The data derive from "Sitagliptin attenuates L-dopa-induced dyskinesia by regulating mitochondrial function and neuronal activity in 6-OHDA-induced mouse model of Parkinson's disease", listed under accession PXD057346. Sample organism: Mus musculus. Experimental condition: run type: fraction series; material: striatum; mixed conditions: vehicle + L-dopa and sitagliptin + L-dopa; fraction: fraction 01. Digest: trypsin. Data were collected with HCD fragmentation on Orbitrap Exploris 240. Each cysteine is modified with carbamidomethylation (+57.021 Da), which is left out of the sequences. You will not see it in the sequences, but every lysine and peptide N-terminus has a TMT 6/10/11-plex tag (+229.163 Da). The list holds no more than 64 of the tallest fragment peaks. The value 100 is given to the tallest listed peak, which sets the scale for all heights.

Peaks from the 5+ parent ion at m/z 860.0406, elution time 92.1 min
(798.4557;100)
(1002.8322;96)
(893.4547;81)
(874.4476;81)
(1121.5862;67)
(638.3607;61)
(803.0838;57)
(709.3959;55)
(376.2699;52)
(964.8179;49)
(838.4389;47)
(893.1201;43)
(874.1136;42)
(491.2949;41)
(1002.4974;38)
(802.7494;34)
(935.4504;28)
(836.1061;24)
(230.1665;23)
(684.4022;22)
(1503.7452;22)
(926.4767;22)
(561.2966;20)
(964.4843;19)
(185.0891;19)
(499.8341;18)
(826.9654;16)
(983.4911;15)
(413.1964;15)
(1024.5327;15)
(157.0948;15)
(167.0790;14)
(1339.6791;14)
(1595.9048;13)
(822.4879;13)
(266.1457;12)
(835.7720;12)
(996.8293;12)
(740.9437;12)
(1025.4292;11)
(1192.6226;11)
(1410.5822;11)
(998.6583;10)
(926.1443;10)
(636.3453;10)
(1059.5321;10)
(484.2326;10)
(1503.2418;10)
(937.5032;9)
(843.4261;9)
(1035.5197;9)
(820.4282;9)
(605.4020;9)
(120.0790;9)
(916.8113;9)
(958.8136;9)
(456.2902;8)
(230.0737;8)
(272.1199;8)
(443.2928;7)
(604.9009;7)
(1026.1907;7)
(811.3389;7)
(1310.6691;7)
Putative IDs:
#1 AVIRLEQLSAGLDGPPRGCGEVN[+0.9840]GVN[+0.9840]GGVAPSVEAFDK (confidence 0.60)
#2 AVIRLEQLSAGLDGPPR[+0.9840]GCGEVN[+0.9840]GVNGGVAPSVEAFDK (confidence 0.15)
#3 AVIRLEQLSAGLDGPPR[+0.9840]GCGEVNGVN[+0.9840]GGVAPSVEAFDK (confidence 0.15)
Same sequence; the site is what is uncertain.
From protein: Adenylyl cyclase-associated protein 2 (Cap2, Q9CYT6)
Labelled peaks (first sequence): 376.2699 y1; 491.2949 y2; 638.3607 y3; 709.3959 y4; 838.4389 y5; 937.5032 y6; 1024.5327 y7; 1121.5862 y8; 561.2966 y8^2; 1192.6226 y9; 456.2902 b6^2; 684.4022 b11^2; 740.9437 b12^2; 1595.9048 b13; 798.4557 b13^2; 826.9654 b14^2; 802.7494 b21^3; 835.7720 b22^3; 1310.6691 b23^2; 874.1136 b23^3; 893.1201 b24^3; 926.1443 b25^3; 964.4843 b26^3; 983.4911 b27^3; 1503.2418 b28^2; 1002.4974 b28^3; 1035.5197 b29^3; 820.4282 y5-H2O; 157.0948 GV internal; 167.0790 PS-H2O internal; 185.0891 PS internal; 230.0737 N[+0.9840]GG internal; 272.1199 VN[+0.9840]G internal; 413.1964 PSVE internal; 484.2326 PSVEA internal; 120.0790 F immonium; 230.1665 tag ion; 803.0838 b21^3+i; 836.1061 b22^3+i; 874.4476 b23^3+i; 893.4547 b24^3+i; 926.4767 b25^3+i; 964.8179 b26^3+i; 1002.8322 b28^3+i; 1503.7452 b28^2+i